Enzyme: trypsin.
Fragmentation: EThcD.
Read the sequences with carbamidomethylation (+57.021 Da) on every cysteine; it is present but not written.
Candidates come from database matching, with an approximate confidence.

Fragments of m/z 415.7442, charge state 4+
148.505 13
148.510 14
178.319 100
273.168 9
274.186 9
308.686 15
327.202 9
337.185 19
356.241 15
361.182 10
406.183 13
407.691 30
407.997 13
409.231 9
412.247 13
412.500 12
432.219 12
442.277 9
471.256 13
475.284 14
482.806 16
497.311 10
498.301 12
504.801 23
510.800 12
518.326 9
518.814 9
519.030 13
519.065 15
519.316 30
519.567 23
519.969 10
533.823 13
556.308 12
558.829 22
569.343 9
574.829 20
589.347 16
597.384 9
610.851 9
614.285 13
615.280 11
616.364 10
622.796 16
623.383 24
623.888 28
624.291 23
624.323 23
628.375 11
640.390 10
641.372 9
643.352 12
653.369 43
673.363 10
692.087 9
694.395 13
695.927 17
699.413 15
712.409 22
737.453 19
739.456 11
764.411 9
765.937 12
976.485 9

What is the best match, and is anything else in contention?
KQAPAQAKPAAPEKPK - 99%

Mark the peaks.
{"518.814": "y_10++", "356.241": "z_3 +KPK", "653.369": "z_6 +APE", "475.284": "z_9++ +KPA", "510.800": "z_10++ +A", "574.829": "z_11++ +Q", "694.395": "z_14++ +APA", "412.247": "b_8++", "274.186": "c_2 +KQ", "442.277": "c_4 +AP", "641.372": "c_6 +AQ", "712.409": "c_7 +A", "504.801": "c_10++ +KPA", "765.937": "c_15++", "337.185": "int. PAAP"}

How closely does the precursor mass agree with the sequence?
Compared with the calculated m/z (415.7440), the error amounts to +0.5 ppm.

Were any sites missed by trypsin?
1: after K1.

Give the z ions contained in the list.
z3, z6, z9, z10, z11 and z14.

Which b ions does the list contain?
b8.